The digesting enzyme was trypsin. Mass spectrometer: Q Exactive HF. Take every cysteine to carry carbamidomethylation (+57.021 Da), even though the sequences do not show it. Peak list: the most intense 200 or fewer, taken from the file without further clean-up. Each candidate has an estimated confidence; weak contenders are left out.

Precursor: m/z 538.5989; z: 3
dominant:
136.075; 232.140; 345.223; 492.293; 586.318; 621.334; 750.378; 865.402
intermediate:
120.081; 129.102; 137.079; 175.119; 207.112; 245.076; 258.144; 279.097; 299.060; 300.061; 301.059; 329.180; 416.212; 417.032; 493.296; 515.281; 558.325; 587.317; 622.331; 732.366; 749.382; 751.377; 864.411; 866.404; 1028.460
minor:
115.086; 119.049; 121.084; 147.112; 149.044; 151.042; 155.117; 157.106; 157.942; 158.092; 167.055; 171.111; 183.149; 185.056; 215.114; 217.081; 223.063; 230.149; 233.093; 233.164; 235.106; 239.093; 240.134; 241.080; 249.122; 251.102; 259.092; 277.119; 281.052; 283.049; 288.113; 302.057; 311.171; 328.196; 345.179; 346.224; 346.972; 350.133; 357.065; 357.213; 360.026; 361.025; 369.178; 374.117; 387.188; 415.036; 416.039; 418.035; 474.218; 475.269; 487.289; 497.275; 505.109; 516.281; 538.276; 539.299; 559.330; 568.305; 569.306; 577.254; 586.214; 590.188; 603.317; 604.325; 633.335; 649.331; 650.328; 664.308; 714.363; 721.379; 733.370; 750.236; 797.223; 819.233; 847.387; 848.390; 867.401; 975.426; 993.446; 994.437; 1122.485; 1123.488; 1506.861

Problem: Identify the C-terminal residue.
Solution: Arginine, written R.

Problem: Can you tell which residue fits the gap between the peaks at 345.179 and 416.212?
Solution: The spacing comes out at 71.033. That corresponds to alanine (A), residue mass 71.037.

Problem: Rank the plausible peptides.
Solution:
  KESAVAYDEEFLGR [99%]

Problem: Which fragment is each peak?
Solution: 136.08: imm Y | 492.29: y4 | 865.40: y7 | 621.33: y5 | 586.32: b6 | 232.14: y2 | 750.38: y6 | 345.22: y3 | 515.28: b5 | 120.08: imm F | 864.41: b8 | 279.10: int(YD) | 866.40: y7 isotope | 245.08: int(DE) | 329.18: int(SAVA) | 493.30: y4 isotope | 175.12: y1 | 258.14: b2 | 587.32: b6 isotope | 749.38: b7 | 751.38: y6 isotope | 558.33: a6 | 207.11: int(AY-CO) | 1028.46: y8 | 416.21: b4 | 137.08: imm Y isotope | 847.39: b8-NH3 | 217.08: int(ES) | 1122.49: b10 | 568.31: b6-H2O | 215.11: y2-NH3 | 516.28: b5 isotope | 993.45: b9 | 235.11: int(AY) | 241.08: int(EE-H2O) | 374.12: int(DEE) | 350.13: int(AYD) | 158.09: y1-NH3 | 346.22: y3 isotope | 251.10: int(YD-CO) | 848.39: b8-NH3 isotope | 497.28: b5-H2O | 240.13: b2-H2O | 345.18: b3 | 569.31: b6-H2O isotope | 311.17: y5 2+ | 487.29: a5 | 475.27: y4-NH3 | 1123.49: b10 isotope | 387.19: int(ESAV) | 230.15: a2 | 867.40: y7 2nd isotope | 157.11: y1-H2O | 328.20: y3-NH3 | 249.12: int(EF-CO) | 171.11: int(AV) | 259.09: int(EE) | 559.33: a6 isotope | 121.08: imm F isotope | 277.12: int(EF)